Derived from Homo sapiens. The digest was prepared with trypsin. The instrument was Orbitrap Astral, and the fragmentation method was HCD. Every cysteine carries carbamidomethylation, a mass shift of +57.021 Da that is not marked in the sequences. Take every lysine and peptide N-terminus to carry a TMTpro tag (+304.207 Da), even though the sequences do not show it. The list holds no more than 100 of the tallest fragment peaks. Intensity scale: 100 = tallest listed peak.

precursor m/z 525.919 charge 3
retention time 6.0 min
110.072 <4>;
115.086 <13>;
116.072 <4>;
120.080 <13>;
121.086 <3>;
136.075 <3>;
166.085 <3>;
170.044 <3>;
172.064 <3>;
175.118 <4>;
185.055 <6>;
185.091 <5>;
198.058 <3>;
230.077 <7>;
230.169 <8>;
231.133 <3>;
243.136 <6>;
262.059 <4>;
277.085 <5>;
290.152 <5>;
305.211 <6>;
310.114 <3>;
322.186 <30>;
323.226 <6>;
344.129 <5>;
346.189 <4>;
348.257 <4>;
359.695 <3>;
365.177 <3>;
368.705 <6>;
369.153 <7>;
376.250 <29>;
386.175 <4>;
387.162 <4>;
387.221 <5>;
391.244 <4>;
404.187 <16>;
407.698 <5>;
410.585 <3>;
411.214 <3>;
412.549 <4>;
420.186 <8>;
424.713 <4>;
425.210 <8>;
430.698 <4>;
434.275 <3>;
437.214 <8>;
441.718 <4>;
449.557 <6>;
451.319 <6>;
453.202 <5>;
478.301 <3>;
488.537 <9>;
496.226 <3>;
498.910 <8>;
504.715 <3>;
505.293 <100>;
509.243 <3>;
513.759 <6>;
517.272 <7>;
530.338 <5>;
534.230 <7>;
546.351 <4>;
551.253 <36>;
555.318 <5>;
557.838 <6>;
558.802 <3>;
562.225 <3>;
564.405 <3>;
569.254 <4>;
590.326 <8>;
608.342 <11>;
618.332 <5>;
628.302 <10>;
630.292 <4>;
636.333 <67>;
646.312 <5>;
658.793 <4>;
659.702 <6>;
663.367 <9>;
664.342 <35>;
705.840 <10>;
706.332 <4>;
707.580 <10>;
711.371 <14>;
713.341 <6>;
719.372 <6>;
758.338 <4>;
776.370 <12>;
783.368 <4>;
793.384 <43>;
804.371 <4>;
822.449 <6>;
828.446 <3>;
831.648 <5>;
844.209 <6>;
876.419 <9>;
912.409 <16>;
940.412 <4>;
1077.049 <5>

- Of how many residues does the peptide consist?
  Residue count: 10.

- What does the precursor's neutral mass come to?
  1574.735 Da. Working: subtract the proton mass 1.00728 from the m/z, then multiply by 3.

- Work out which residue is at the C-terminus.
  Residue: phenylalanine (F).

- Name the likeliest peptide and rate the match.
  AEMM[+15.9949]ELNDRF (high, 99%)

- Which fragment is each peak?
  * 120.08 = Imm-F
* 166.09 = y(1)
* 230.08 = int. ND
* 277.09 = int. M[+15.9949]E
* 305.21 = whole tag
* 322.19 = y(2)
* 348.26 = a(1)
* 376.25 = b(1)
* 386.18 = int. NDR
* 420.19 = y(3)-NH3
* 437.21 = y(3)
* 505.29 = b(2)
* 534.23 = y(4)-NH3
* 551.25 = y(4)
* 608.34 = a(3)
* 618.33 = b(3)-H2O
* 636.33 = b(3)
* 664.34 = y(5)
* 705.84 = b(9)++
* 719.37 = b(4)-CH4SO
* 783.37 = b(4)
* 793.38 = y(6)
* 876.42 = y(7)-CH4SO
* 912.41 = b(5)
* 940.41 = y(7)

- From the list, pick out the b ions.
  b1, b2, b3, b4, b5 and b9.